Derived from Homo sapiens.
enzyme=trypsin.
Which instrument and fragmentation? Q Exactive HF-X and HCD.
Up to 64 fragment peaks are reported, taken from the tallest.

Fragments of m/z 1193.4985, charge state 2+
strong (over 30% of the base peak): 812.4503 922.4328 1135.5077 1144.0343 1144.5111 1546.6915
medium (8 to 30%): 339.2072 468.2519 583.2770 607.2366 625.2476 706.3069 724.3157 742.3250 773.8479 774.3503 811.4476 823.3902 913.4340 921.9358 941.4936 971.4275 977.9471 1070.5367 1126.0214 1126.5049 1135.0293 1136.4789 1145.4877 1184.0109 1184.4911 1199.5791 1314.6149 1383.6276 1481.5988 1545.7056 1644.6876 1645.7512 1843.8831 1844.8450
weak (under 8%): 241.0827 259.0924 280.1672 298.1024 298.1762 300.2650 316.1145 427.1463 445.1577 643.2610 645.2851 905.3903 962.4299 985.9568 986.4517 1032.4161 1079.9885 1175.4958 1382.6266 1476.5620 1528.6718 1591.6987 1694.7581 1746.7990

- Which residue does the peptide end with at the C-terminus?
  It is arginine (R).

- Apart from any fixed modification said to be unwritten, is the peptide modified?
  Yes, it has phosphorylation on S9, a SILAC label on K15 and a heavy SILAC label on R20.

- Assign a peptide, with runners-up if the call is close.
  EGEEPTVYS(ph)DEEEPK(+4)DESAR(+6)
ID confidence: confident

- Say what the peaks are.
  internal-EE-H2O 241.0827, internal-EE 259.0924, internal-PTV-H2O 280.1672, b(3)-H2O 298.1024, internal-PTV 298.1762, b(3) 316.1145, y(3) 339.2072, b(4)-H2O 427.1463, b(4) 445.1577, y(4) 468.2519, y(5) 583.2770, b(6)-H2O 625.2476, b(6) 643.2610, b(7)-H2O 724.3157, b(7) 742.3250, y(13)-H3PO4++ 773.8479, y(13)-H3PO4++ 13C 774.3503, y(7) 812.4503, y(14)-H3PO4++ 823.3902, b(8) 905.3903, y(16)-H3PO4++ 922.4328, y(8) 941.4936, y(16)++ 971.4275, y(9) 1070.5367, y(19)-H3PO4++ 1079.9885, prec-H3PO4++ 1144.5111, prec-H2O++ 1184.4911, y(10) 1199.5791, y(11) 1314.6149, y(12)-H3PO4 1383.6276, b(13)-H3PO4 1476.5620, y(12) 1481.5988, y(13)-H3PO4 1546.6915, y(13) 1644.6876, y(14)-H3PO4 1645.7512, y(15)-H3PO4 1746.7990

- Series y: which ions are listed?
  y3, y4, y5, y7, y8, y9, y10, y11, y12, y13 and y16.